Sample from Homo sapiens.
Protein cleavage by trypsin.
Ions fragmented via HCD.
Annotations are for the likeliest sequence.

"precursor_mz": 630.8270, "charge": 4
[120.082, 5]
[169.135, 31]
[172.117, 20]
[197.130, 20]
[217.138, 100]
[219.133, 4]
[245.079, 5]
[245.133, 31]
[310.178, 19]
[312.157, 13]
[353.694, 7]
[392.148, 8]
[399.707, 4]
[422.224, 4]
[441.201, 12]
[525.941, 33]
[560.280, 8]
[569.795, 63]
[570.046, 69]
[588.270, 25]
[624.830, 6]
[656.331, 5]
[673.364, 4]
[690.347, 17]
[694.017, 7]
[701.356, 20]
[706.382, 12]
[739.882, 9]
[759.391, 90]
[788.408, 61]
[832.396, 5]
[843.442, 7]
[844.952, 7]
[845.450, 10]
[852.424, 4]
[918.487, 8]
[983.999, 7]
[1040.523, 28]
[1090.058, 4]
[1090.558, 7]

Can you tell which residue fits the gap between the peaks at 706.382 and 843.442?
They sit 137.060 apart, and that matches histidine (H) (residue mass 137.059).

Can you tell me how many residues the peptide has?
21 residues long.

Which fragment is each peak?
310.18 = y2 +YK; 706.38 = y6; 353.69 = y6^2+; 843.44 = y7 +H; 422.22 = y7^2+; 624.83 = y10^2+ +YNK; 690.35 = y11^2+ +M; 739.88 = y12^2+ +V; 788.41 = y13^2+ +P; 525.94 = y13^3+; 844.95 = y14^2+ +L; 918.49 = y15^2+ +F; 1040.52 = y17^2+ +DE; 694.02 = y17^3+; 1090.06 = y18^2+ +V; 759.39 = y19^3+ +P; 569.80 = y19^4+; 245.13 = b2 +ML; 832.40 = b7; 217.14 = a2; 169.14 = int. PV-CO; 197.13 = int. PV; 245.08 = int. DE; 312.16 = int. PVD; 392.15 = int. DEF; 441.20 = int. PVDE; 588.27 = int. PVDEF; 701.36 = int. PVDEFL; 120.08 = imm(F); 570.05 = y19^4+ isotope; 845.45 = y14^2+ isotope; 1090.56 = y18^2+ isotope

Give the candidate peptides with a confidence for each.
MLPVDEFLPVMYNKHPVAEYK [99%]